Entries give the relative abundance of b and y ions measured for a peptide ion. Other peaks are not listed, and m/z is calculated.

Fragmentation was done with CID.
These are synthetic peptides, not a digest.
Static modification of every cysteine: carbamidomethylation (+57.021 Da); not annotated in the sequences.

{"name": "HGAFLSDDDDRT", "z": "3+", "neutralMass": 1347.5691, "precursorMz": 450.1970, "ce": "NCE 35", "masses": [253.6139,276.1666,307.1583,311.1274,364.6718,368.6408,391.1936,412.1569,413.1932,422.1852,468.6989,479.6987,506.2205,526.2772,537.2122,542.2331,606.2624,613.3093,615.2627,621.2474,728.3362,736.2744,843.3632], "heights": [23,79,636,477,999,749,500,34,68,988,11,204,431,11,91,23,136,488,409,511,204,363,11], "ion": ["y4++","y2","b6++","y5++","b7++","y6++","y3","y7++","b4","b8++","y8++","b9++","y4","b5","b10++","y9++","y11++","b6","b11++","y5","b7","y6","b8"]}

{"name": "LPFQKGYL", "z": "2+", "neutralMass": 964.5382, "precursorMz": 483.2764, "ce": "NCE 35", "masses": [211.1441,295.1652,358.2125,378.2080,417.7291,426.7343,608.3402,614.3661,671.3875,755.4086,834.4509,852.4614], "heights": [50,10,10,110,80,999,40,20,10,190,50,90], "ion": ["b2","y2","b3","y6++","b7++","y7++","y5","b5","b6","y6","b7","y7"]}

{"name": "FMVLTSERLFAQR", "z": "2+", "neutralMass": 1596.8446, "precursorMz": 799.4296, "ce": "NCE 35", "masses": [279.1162,303.1775,374.2146,378.1846,395.7378,460.2591,491.2686,503.7751,521.2831,539.2917,554.2989,592.3163,610.8409,634.3671,660.3751,679.3484,712.3738,725.8954,790.4683,919.5108,964.4921,1006.5428,1077.5762,1107.5906,1220.6746,1224.6445,1295.6816,1423.7402], "heights": [190,40,60,120,140,20,20,20,130,10,30,20,70,260,80,10,20,60,999,20,140,30,70,40,20,120,110,280], "ion": ["b2","y2","y3","b3","y6++","y7++","b4","y8++","y4","b9++","y9++","b5","y10++","y5","y11++","b6","b12++","y12++","y6","y7","b8","y8","b9","y9","y10","b10","b11","b12"]}

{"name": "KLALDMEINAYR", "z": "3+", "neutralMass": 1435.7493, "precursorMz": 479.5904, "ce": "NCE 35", "masses": [175.1190,242.1863,262.1348,313.2234,318.6768,336.6911,338.1823,383.1981,401.2124,409.2194,426.3075,448.7184,457.7544,506.2318,514.7759,523.2623,541.3344,550.2944,562.7739,598.2924,631.8261,636.3464,654.8345,672.3749,765.3890,801.4175,896.4294,914.5016], "heights": [50,20,110,30,240,20,250,30,340,290,130,140,310,190,140,999,220,180,10,20,20,250,60,150,40,669,10,80], "ion": ["y1","b2","y4++","b3","y5++","b6++","y2","y6++","b7++","y3","b4","y7++","b8++","y8++","b9++","y4","b5","b10++","y9++","y10++","b11++","y5","y11++","b6","y6","b7","y7","b8"]}

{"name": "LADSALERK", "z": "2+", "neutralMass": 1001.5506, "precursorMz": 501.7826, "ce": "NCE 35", "masses": [147.1128,185.1284,273.1739,300.1554,303.2139,308.6925,352.2085,387.1874,409.7220,428.7298,432.2565,445.2405,458.2245,545.3406,571.3086,616.3777,700.3512,703.4097,818.4366,856.4523,889.4738], "heights": [10,170,20,230,470,30,420,100,999,20,240,649,120,509,50,310,130,579,659,180,90], "ion": ["y1","b2","y4++","b3","y2","y5++","y6++","b4","y7++","b8++","y3","y8++","b5","y4","b6","y5","b7","y6","y7","b8","y8"]}

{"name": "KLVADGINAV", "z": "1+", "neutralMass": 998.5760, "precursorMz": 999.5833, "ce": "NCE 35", "masses": [303.1663,341.2547,412.2918,416.2504,527.3188,584.3402,588.2988,659.3359,697.4243,758.4043,811.4672,871.4883,882.5043], "heights": [20,90,280,10,999,80,210,539,589,220,450,100,889], "ion": ["y3","b3","b4","y4","b5","b6","y6","y7","b7","y8","b8","y9","b9"]}

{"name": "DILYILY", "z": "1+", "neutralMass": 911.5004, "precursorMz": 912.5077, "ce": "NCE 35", "masses": [342.2024,408.2493,505.2657,571.3126,618.3497,684.3967,731.4338], "heights": [60,20,260,30,649,30,999], "ion": ["b3","y3","b4","y4","b5","y5","b6"]}

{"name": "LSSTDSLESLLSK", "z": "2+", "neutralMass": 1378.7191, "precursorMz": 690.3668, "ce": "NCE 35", "masses": [201.1234,234.1448,347.2289,389.2031,460.3130,504.2300,547.3450,590.3088,591.2620,633.8248,676.3876,704.3461,789.4716,833.3887,876.5037,920.4207,991.5306,1033.5048,1092.5782,1146.5889,1179.6104,1233.6208,1266.6423], "heights": [64,191,255,42,255,276,638,446,85,128,850,64,404,149,829,85,701,128,383,234,999,42,191], "ion": ["b2","y2","y3","b4","y4","b5","y5","y11++","b6","y12++","y6","b7","y7","b8","y8","b9","y9","b10","y10","b11","y11","b12","y12"]}